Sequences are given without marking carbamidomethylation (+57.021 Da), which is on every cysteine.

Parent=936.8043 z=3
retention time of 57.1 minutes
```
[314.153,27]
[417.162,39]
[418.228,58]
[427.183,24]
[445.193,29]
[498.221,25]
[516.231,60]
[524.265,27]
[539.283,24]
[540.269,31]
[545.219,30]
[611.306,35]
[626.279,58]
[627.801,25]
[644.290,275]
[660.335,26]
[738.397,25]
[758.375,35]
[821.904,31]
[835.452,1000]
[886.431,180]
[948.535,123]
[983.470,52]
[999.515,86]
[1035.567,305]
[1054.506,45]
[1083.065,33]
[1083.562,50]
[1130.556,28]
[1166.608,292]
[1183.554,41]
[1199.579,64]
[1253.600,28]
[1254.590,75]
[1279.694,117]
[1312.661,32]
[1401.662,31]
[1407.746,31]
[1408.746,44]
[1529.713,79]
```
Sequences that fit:
* VDTEAQPELAQ[Deamidated]AFQIMSIPTLMAFR 0.98
Mods: deamidation on Q11; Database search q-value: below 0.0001; Taxon: Ferrimicrobium acidiphilum; Residues the ladder does not order: V1-E4, P7-L9, T20-L21, M22-R25
Annotated peaks:
```
[314.153,27] = unassigned
[417.162,39] = int. DTEA
[418.228,58] = y7++
[427.183,24] = b4-H2O
[445.193,29] = b4
[498.221,25] = b5-H2O
[516.231,60] = b5
[524.265,27] = y4
[539.283,24] = unassigned
[540.269,31] = int. PELAQ[Deamidated]
[545.219,30] = unassigned
[611.306,35] = int. PELAQ[Deamidated]A
[626.279,58] = b6-H2O
[627.801,25] = unassigned
[644.290,275] = b6
[660.335,26] = unassigned
[738.397,25] = y6
[758.375,35] = unassigned
[821.904,31] = unassigned
[835.452,1000] = y7
[886.431,180] = unassigned
[948.535,123] = y8
[983.470,52] = b9
[999.515,86] = unassigned
[1035.567,305] = y9
[1054.506,45] = b10
[1083.065,33] = y19++
[1083.562,50] = y19++ iso1
[1130.556,28] = unassigned
[1166.608,292] = y10
[1183.554,41] = b11
[1199.579,64] = unassigned
[1253.600,28] = unassigned
[1254.590,75] = b12
[1279.694,117] = y11
[1312.661,32] = unassigned
[1401.662,31] = b13
[1407.746,31] = y12
[1408.746,44] = y12 iso1
[1529.713,79] = b14
```

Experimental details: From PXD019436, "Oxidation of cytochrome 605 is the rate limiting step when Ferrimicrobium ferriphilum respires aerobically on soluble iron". The sample was taken from Ferrimicrobium acidiphilum DSM 19497. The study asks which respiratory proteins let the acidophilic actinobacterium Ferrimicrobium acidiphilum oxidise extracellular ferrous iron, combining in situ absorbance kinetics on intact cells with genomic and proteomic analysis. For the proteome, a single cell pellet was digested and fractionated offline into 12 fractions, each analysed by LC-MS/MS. Sample conditions: strain: DSM 19497; material: cells. The proteins underwent trypsin digestion. Instrument = Orbitrap Fusion; fragmentation = HCD.